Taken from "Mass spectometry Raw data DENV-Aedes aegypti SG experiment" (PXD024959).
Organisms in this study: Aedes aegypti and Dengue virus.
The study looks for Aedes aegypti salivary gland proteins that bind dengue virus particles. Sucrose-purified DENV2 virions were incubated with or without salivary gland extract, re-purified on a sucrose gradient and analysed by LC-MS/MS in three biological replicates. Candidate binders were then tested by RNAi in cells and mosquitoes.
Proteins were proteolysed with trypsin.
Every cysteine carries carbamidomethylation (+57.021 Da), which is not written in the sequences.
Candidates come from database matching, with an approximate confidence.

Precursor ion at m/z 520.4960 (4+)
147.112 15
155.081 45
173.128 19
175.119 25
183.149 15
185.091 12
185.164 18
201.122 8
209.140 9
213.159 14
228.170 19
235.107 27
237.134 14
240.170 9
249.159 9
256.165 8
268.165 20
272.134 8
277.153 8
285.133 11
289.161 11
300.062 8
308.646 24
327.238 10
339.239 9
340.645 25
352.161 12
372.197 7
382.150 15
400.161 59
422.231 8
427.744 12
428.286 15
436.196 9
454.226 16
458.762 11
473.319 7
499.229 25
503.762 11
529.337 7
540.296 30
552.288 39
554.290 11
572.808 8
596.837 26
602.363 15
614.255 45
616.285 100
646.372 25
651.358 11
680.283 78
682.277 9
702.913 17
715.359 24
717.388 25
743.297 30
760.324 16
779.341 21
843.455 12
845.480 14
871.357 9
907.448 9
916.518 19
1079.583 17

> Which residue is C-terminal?
Arginine, written R.

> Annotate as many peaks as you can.
- y5-64, 616.29
- y5, 680.28
- b3, 400.16
- b5, 614.26
- b6, 743.30
- a2, 235.11
- b4, 499.23
- y1, 175.12
- y5^2+, 340.65
- y6-64, 715.36
- y5-64^2+, 308.65
- y7^2+, 454.23
- b3-18, 382.15
- int TVKV, 428.29
- int HVD, 352.16
- y8^2+, 503.76
- y9^2+, 554.29
- y2, 289.16
- int VKV, 327.24
- b7, 871.36
- y7, 907.45
- y3, 436.20
- y2-17, 272.13
- y7-64^2+, 422.23
- y3-64, 372.20

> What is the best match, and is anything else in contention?
DFHVDEQTTVKVPM[+15.9949]M[+15.9949]NR
Estimated confidence: 0.99
Alternative assignments: none found

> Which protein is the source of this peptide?
Alpha-1-antiproteinase (SERPINA1, P34955, Bos taurus), residues 229 to 245.

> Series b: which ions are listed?
b3, b4, b5, b6 and b7.